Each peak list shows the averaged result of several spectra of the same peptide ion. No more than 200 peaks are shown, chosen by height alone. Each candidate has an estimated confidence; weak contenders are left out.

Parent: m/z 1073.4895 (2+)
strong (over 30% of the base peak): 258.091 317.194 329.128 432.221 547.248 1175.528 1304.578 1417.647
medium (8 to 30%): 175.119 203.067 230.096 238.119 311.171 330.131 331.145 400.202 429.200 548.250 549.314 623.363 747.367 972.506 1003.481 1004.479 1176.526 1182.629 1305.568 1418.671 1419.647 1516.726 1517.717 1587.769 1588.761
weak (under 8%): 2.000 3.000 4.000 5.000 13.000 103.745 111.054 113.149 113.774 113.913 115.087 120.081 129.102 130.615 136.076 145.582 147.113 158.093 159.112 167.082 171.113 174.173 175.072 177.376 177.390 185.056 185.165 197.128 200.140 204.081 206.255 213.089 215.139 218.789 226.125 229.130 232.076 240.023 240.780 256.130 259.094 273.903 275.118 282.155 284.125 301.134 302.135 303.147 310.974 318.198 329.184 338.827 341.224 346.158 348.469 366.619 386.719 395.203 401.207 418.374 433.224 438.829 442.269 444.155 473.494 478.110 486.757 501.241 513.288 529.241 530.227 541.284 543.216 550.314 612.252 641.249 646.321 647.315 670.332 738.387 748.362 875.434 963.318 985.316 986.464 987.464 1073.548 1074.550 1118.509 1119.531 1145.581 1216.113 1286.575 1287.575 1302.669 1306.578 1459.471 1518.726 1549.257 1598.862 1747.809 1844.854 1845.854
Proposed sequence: DSVPC[Carbamidomethyl]AVIEGDQQTVN[Deamidated]DAAR (confidence 0.99)
Elemental formula: C86H140N26O36S
Calculated mass: 2144.9644 Da
Cleavages seen: 17 of 19
Organism: Escherichia coli
Stretches of unproven order: D1-S2
Fragment matches: y1-NH3 158.09, int(AV) 171.11, a2 175.07, y1 175.12, b2-H2O 185.06, int(VP) 197.13, b2 203.07, int(C[Carbamidomethyl]A-CO) 204.08, y2-NH3 229.13, int(PC[Carbamidomethyl]-CO) 230.10, int(C[Carbamidomethyl]A) 232.08, int(PC[Carbamidomethyl]) 258.09, int(PC[Carbamidomethyl]) isotope 259.09, b3-H2O 284.13, int(QTV-H2O) 311.17, y3 317.19, y3 isotope 318.20, int(PC[Carbamidomethyl]A) 329.13, int(QTV) 329.18, int(VN[Deamidated]D) 330.13, int(C[Carbamidomethyl]AV) 331.15, y4 432.22, y4 isotope 433.22, y5-H2O 529.24, y5-NH3 530.23, int(PC[Carbamidomethyl]AVI) 541.28, y5 547.25, y5 isotope 548.25, b6-H2O 612.25, y6 646.32, y6 isotope 647.32, int(PC[Carbamidomethyl]AVIE) 670.33, y7 747.37, y7 isotope 748.36, y8 875.43, y9-NH3 986.46, y9-NH3 isotope 987.46, y9 1003.48, y9 isotope 1004.48, y10 1118.51, y10 isotope 1119.53, y11 1175.53, y11 isotope 1176.53, y12-H2O 1286.58, y12-H2O isotope 1287.58, y12 1304.58, y12 isotope 1305.57, y12 2nd isotope 1306.58, y13 1417.65, y13 isotope 1418.67, y14 1516.73, y14 isotope 1517.72, y14 2nd isotope 1518.73, y15 1587.77, y15 isotope 1588.76, y16 1747.81, y17 1844.85, y17 isotope 1845.85

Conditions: The biological material was derived from Escherichia coli. The peptide ions were fragmented by HCD.